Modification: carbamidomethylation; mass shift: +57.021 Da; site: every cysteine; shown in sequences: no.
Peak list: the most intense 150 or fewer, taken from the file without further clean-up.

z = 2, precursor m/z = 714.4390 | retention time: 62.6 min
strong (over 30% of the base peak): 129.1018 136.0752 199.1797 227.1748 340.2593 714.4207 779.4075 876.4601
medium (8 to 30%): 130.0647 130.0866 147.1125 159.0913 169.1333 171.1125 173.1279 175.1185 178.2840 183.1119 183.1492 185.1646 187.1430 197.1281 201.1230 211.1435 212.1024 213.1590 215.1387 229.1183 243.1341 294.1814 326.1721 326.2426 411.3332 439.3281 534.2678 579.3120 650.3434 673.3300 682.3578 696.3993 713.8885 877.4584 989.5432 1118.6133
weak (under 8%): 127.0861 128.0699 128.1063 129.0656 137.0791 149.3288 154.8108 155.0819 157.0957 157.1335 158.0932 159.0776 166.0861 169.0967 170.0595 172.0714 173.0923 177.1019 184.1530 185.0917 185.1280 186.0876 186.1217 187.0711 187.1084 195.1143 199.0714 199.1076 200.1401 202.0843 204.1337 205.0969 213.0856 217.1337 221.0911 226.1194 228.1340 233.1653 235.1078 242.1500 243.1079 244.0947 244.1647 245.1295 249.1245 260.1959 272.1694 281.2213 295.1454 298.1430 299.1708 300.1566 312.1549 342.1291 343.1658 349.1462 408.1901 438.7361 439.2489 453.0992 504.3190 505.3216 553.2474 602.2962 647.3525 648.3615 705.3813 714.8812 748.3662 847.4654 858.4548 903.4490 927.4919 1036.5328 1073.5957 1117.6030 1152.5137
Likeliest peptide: IILVIPPPFYAGK
Estimated confidence: 99%
PTMs: none; Precursor mass error: +3.2 ppm; Share of listed intensity explained: 39%; Cleavages seen: 8 of 12; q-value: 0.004; Measured neutral mass: 1426.863 Da; Residues the ladder does not order: P8-A11
Fragment annotation:
- y_1-18, 129.1018
- y_1-17, 130.0866
- imm(Y), 136.0752
- imm(Y) iso1, 137.0791
- y_1, 147.1125
- y_2-18, 186.1217
- y_2-17, 187.1084
- a_2, 199.1797
- y_2, 204.1337
- b_2, 227.1748
- internal-ILV, 326.2426
- b_3, 340.2593
- internal-PFY, 408.1901
- a_4, 411.3332
- y_8^2+, 438.7361
- b_4, 439.3281
- internal-PPPFY, 602.2962
- internal-PPPFYA, 673.3300
- y_6, 682.3578
- y_7, 779.4075
- y_8, 876.4601
- y_8 iso1, 877.4584
- y_9, 989.5432

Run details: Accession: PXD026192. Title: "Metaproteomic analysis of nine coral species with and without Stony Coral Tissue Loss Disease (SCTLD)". Conditions of this sample: organism: Meandrina meandrites; material: coral nubbin (tissue with skeleton). The proteins had been digested by trypsin. Mass spectrometer: Orbitrap Fusion Lumos.